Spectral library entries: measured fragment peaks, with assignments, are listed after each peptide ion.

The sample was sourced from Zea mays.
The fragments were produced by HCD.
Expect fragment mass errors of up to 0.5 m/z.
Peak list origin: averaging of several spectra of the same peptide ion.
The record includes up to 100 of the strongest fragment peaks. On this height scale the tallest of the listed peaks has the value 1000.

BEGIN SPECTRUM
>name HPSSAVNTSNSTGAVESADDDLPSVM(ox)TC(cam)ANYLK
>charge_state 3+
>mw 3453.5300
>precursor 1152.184
# mz, intensity, assignment
129.4, 110, 
147.2, 71, y_1
233.2, 55, 
235.2, 131, b_2
260.3, 46, y_2
423.3, 54, y_3
431.4, 65, 
463.8, 58, 
480.4, 49, b_5
495.4, 71, 
537.4, 59, y_4
579.4, 98, b_6
603.2, 89, 
608.3, 45, 
611.7, 71, 
612.5, 57, 
639.3, 51, 
641.7, 43, 
648.1, 46, 
650.6, 322, y_11++
651.3, 99, 
657.1, 47, 
667.5, 44, 
674.5, 50, 
681.5, 45, 
697.3, 61, 
706.7, 57, 
728.7, 50, 
746.4, 55, 
761.6, 50, 
769.4, 59, 
771.6, 67, 
776.6, 47, 
778.7, 1000, 
779.5, 224, 
818.5, 53, 
851.5, 78, y_7-H2O
852.6, 44, y_7-H2O iso1
864.6, 56, b_9-NH3
869.5, 103, y_7
870.6, 68, y_7 iso1
886.9, 57, 
900.1, 55, 
914.5, 56, 
952.6, 58, 
956.5, 48, 
964.7, 59, b_20++
976.6, 44, 
982.5, 74, 
983.5, 59, 
984.6, 66, 
995.4, 75, 
1000.7, 71, 
1011.7, 52, 
1012.7, 44, 
1016.6, 136, y_8
1017.6, 87, y_8 iso1
1022.5, 47, 
1023.7, 60, 
1057.5, 45, 
1073.8, 63, 
1082.6, 66, b_11
1083.5, 46, b_11 iso1
1088.5, 46, 
1101.9, 50, 
1119.7, 44, 
1143.9, 67, 
1154.3, 67, 
1165.6, 45, b_12-H2O
1179.4, 57, 
1183.6, 107, b_12
1184.7, 70, 
1202.7, 44, y_10
1232.4, 44, 
1235.7, 202, 
1236.7, 113, 
1240.5, 66, 
1257.9, 44, 
1276.4, 56, 
1281.6, 51, 
1295.9, 52, 
1296.8, 56, 
1297.8, 57, 
1299.7, 274, y_11
1300.7, 221, y_11 iso1
1301.7, 127, 
1311.7, 93, b_14
1312.7, 98, 
1393.8, 50, b_15-NH3
1410.8, 90, b_15
1411.9, 55, b_15 iso1
1412.9, 77, y_12
1522.8, 47, b_16-NH3
1539.8, 52, b_16
1555.8, 96, 
1556.8, 71, 
1560.0, 79, 
1899.8, 75, 
1900.7, 70, 
1901.8, 70, 
END SPECTRUM
Conf.: 99%

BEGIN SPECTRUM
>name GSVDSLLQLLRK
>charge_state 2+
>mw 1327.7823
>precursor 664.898
# mz, intensity, assignment
129.5, 285, 
135.9, 200, 
141.3, 84, 
143.1, 108, 
145.1, 88, b_2
147.1, 176, y_1
159.1, 133, 
169.2, 81, 
171.2, 78, 
173.1, 117, 
175.2, 125, 
183.2, 71, 
185.2, 105, 
186.1, 234, 
187.1, 117, 
199.2, 71, 
200.2, 134, 
201.2, 186, 
203.2, 70, 
204.1, 70, 
214.1, 80, 
215.2, 227, 
226.1, 314, b_3-H2O
227.1, 71, 
229.2, 83, 
242.2, 90, 
244.2, 76, b_3
284.2, 96, 
286.2, 92, y_2-NH3
288.3, 147, 
298.2, 90, 
302.1, 135, 
303.3, 253, y_2
316.2, 83, 
320.6, 88, 
327.3, 91, 
329.2, 77, 
340.2, 84, 
355.3, 89, 
359.2, 178, b_4
371.2, 75, 
399.3, 73, y_3-NH3
401.3, 99, 
416.4, 238, y_3
425.4, 74, 
427.3, 100, 
428.3, 97, 
429.3, 70, 
430.3, 70, 
446.4, 93, b_5
486.0, 288, y_8++
496.4, 87, 
511.5, 69, y_4-H2O
513.3, 86, 
514.3, 79, 
523.4, 145, 
529.4, 418, y_4
530.5, 69, y_4 iso1
536.6, 77, 
541.4, 145, b_6-H2O
543.5, 341, y_9++
559.3, 92, b_6
567.4, 109, 
593.1, 200, y_10++
624.4, 136, 
636.4, 105, 
637.1, 85, 
639.4, 87, y_5-H2O
640.4, 286, y_5-NH3
641.4, 117, y_5-NH3 iso1
642.5, 272, 
643.6, 191, 
654.5, 92, b_7-H2O
655.8, 210, 
656.5, 158, 
657.5, 707, y_5
658.5, 196, y_5 iso1
672.5, 91, 
721.2, 258, 
722.1, 121, 
753.6, 70, y_6-NH3
765.4, 69, 
770.7, 1000, y_6
771.7, 261, y_6 iso1
778.7, 83, 
834.8, 88, 
835.8, 106, 
842.7, 99, 
883.0, 75, 
883.7, 353, y_7
884.7, 96, y_7 iso1
885.8, 199, 
939.6, 71, 
957.6, 82, 
970.7, 562, y_8
971.7, 194, y_8 iso1
1067.9, 70, 
1068.8, 92, 
1085.7, 792, y_9
1086.7, 223, y_9 iso1
END SPECTRUM
Conf.: 99%

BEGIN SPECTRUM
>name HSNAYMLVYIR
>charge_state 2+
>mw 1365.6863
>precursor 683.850
# mz, intensity, assignment
120.3, 106, 
129.2, 249, 
130.1, 197, 
136.0, 304, Y immonium
143.2, 141, 
147.1, 169, 
157.1, 91, y_1-H2O
158.1, 104, y_1-NH3
159.1, 182, 
167.1, 132, 
169.1, 97, 
171.1, 121, 
173.2, 119, 
175.1, 404, y_1
185.2, 213, 
186.1, 174, 
187.1, 130, 
195.1, 364, 
197.0, 136, a_2
199.2, 197, 
201.1, 112, 
202.1, 171, 
207.1, 92, b_2-H2O
213.2, 106, 
225.1, 415, b_2
227.2, 135, 
234.2, 141, 
235.2, 102, 
249.2, 117, 
252.2, 118, 
257.1, 132, 
258.2, 99, 
272.2, 285, 
273.1, 170, 
276.3, 100, 
284.1, 110, 
291.2, 143, 
311.2, 119, a_3
339.2, 90, b_3
354.4, 90, 
363.2, 121, 
387.3, 146, 
410.2, 102, b_4
415.2, 164, 
416.2, 113, 
434.2, 112, y_3-NH3
447.3, 100, 
451.3, 186, y_3
494.3, 91, 
500.3, 129, 
526.5, 137, 
528.3, 234, 
529.4, 96, 
571.3, 115, 
589.5, 118, 
612.4, 210, 
613.5, 200, 
618.5, 120, 
619.5, 99, 
641.4, 158, 
642.5, 100, 
647.1, 97, 
663.5, 148, y_5
665.5, 97, 
666.5, 109, 
675.0, 975, p-H2O++
676.0, 117, 
690.5, 100, 
691.5, 117, 
702.5, 91, 
704.5, 93, 
725.5, 283, 
726.5, 132, 
734.5, 91, 
761.5, 99, 
794.5, 205, y_6
803.4, 126, 
828.5, 142, 
838.6, 278, 
839.6, 193, 
848.3, 107, 
916.5, 112, b_8
951.7, 175, 
952.7, 178, 
957.6, 293, y_7
958.6, 110, y_7 iso1
986.5, 102, 
987.6, 135, 
1012.7, 90, 
1028.6, 237, y_8
1029.6, 110, y_8 iso1
1142.6, 587, y_9
1143.7, 234, y_9 iso1
1171.6, 141, 
1172.8, 240, 
1228.7, 230, 
1229.7, 1000, y_10
1230.7, 424, y_10 iso1
1239.7, 163, 
1240.7, 139, 
END SPECTRUM
Conf.: 99%